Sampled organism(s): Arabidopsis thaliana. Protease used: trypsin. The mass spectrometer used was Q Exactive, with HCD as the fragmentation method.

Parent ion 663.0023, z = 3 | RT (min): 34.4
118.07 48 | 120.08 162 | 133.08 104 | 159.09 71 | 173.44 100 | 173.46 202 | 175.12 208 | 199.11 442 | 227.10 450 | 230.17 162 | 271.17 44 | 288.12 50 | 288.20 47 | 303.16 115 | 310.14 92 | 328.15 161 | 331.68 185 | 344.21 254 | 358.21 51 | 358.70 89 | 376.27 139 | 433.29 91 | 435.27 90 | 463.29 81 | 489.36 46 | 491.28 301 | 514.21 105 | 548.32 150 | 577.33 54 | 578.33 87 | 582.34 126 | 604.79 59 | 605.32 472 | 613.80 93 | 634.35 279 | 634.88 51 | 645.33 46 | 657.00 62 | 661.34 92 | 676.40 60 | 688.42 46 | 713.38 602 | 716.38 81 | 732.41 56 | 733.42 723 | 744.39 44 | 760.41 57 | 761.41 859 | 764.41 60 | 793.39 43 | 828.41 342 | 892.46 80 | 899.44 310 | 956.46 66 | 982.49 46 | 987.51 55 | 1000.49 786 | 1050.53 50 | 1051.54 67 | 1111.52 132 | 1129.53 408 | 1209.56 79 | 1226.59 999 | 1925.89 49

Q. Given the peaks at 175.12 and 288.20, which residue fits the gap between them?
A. The interval measures 113.08 and matches leucine or isoleucine (L/I), residue mass 113.08.

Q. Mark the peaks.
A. 175.12 = y(1) | 288.20 = y(2) | 435.27 = y(3) | 582.34 = y(4) | 713.38 = y(5) | 828.41 = y(6) | 899.44 = y(7) | 1000.49 = y(8) | 1129.53 = y(9) | 1226.59 = y(10) | 613.80 = y(10)²⁺ | 344.21 = b(1) | 491.28 = b(2) | 605.32 = b(3) | 761.41 = b(5) | 987.51 = b(7) | 271.17 = y(2)-NH3 | 982.49 = y(8)-H2O | 1111.52 = y(9)-H2O | 1209.56 = y(10)-NH3 | 604.79 = y(10)-H2O²⁺ | 744.39 = b(5)-NH3 | 463.29 = a(2) | 577.33 = a(3) | 733.42 = a(5) | 657.00 = precursor-H2O³⁺ | 199.11 = internal PE-CO | 227.10 = internal PE | 288.12 = internal TAD | 310.14 = internal PET-H2O | 328.15 = internal PET | 120.08 = F immonium | 230.17 = tag ion

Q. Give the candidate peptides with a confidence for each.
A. [TMT6plex]-NFNGVPETADMFFLR [confident, 99%]